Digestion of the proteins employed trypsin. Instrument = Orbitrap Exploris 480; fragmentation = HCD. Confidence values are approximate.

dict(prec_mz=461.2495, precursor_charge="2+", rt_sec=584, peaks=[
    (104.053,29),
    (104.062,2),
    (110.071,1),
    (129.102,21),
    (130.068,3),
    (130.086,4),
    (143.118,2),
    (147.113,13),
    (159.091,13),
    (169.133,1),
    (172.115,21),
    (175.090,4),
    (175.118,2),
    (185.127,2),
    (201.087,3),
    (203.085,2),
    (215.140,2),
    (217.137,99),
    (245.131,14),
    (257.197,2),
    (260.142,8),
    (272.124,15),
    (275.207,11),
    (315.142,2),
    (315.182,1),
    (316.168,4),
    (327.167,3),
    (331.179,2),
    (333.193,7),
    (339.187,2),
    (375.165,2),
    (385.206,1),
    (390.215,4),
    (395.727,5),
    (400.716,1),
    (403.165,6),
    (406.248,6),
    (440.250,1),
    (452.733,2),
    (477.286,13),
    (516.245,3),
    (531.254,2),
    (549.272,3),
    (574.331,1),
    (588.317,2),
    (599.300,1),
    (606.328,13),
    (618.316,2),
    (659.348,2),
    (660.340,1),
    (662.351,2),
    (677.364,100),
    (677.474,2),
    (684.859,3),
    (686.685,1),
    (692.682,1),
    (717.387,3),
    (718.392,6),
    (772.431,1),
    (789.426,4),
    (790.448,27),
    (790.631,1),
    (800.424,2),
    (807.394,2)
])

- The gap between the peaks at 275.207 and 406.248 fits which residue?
  Difference 131.041, in line with methionine (M) (residue mass 131.040).

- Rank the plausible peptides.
  MIAEAMKK (very strong, 99%)

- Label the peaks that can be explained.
  y1 at 147.11, y2 at 275.21, y3 at 406.25, y4 at 477.29, y5 at 606.33, y6 at 677.36, y6++ at 339.19, y7 at 790.45, y7++ at 395.73, b2 at 245.13, b3 at 316.17, b5 at 516.25, y1-H2O at 129.10, y1-NH3 at 130.09, y2-H2O at 257.20, y5-H2O at 588.32, y6-H2O at 659.35, y6-NH3 at 660.34, y7-H2O at 772.43, a2 at 217.14, prec-NH3++ at 452.73, internal AM-CO at 175.09, internal IA at 185.13, internal AE at 201.09, internal AM at 203.09, internal MK at 260.14, internal AEA at 272.12, internal AMK at 331.18, internal IAEA at 385.21, internal AEAM at 403.17, immonium M at 104.05